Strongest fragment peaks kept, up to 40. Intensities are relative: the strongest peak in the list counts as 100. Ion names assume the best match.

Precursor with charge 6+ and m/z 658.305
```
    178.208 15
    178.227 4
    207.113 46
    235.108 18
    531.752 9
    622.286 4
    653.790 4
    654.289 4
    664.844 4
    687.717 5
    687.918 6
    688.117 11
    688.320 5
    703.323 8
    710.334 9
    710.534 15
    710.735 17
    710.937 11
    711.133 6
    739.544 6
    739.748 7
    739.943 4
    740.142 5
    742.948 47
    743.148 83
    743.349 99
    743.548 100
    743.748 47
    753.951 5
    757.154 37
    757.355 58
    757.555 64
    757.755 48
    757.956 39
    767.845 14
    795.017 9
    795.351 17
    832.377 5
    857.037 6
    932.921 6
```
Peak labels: y(8)++ (531.752), y(10)++ +ED (653.790), y(11)++ +V (703.323), y(12)++ +E (767.845), y(15)++ +SDK (932.921), y(15)+++ (622.286), y(19)+++ (795.017), y(21)+++ +GE (857.037), b(2) +YA (235.108), a(2) (207.113), y(10)++ isotope (654.289), y(19)+++ isotope (795.351)
Best match: YAYLLRPSQFHGEPC(cam)NFSDKEVEDC(cam)VTNRPC(cam)R, good
PTMs: carbamidomethylation on C15, carbamidomethylation on C25 and carbamidomethylation on C31
Bond coverage: 8 of 31
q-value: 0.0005
Taxon: Macaca mulatta
Measured neutral mass: 3943.786 Da
Stretches of unproven order: Y1-A2, Y3-H11, G12-E13, P14-F17, S18-K20, E23-D24, C25-R32

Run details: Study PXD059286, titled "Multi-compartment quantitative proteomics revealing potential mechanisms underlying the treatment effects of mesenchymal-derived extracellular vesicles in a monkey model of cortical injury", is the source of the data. The biological material was derived from Macaca mulatta. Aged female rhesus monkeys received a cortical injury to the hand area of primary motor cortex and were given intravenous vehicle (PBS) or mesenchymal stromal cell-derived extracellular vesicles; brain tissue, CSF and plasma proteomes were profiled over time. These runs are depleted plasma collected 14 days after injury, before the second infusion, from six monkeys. The peptides result from digestion with trypsin. Instrument = Orbitrap Fusion Lumos; fragmentation = HCD.